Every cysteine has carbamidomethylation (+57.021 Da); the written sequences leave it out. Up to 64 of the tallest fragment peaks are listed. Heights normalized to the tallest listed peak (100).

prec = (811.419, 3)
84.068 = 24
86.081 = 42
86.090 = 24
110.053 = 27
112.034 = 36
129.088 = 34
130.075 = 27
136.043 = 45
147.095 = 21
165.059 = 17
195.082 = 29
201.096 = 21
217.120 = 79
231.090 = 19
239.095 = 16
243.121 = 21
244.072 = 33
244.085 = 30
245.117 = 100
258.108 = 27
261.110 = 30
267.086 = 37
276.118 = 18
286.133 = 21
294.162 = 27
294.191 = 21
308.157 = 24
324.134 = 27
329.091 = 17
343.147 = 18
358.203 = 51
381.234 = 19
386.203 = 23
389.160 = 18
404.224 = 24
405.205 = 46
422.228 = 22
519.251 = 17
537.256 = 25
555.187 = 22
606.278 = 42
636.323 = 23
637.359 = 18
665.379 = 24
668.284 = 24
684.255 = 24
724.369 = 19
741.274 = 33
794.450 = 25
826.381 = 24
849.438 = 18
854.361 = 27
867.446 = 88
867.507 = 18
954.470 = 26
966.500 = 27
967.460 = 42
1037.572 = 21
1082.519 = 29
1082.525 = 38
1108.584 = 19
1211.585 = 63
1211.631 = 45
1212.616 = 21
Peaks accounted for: 537.256 y(4), 636.323 y(5), 966.500 y(9), 1108.584 y(11), 665.379 b(6), 1082.519 b(10), 606.278 b(11) 2+, 519.251 y(4)-H2O
Shortlist:
  PFILGHECAGEIAAVGSSVDQFK	tentative, 45%
  another sequence or form	tentative, 55%
Neutral mass: 2431.235 Da

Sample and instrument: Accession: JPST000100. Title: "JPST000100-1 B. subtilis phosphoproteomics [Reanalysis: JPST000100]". Material from Bacillus subtilis was analysed. Conditions of this sample: extract: phosphopeptide enrichment. Cleaved with trypsin. MS instrument: TripleTOF 5600.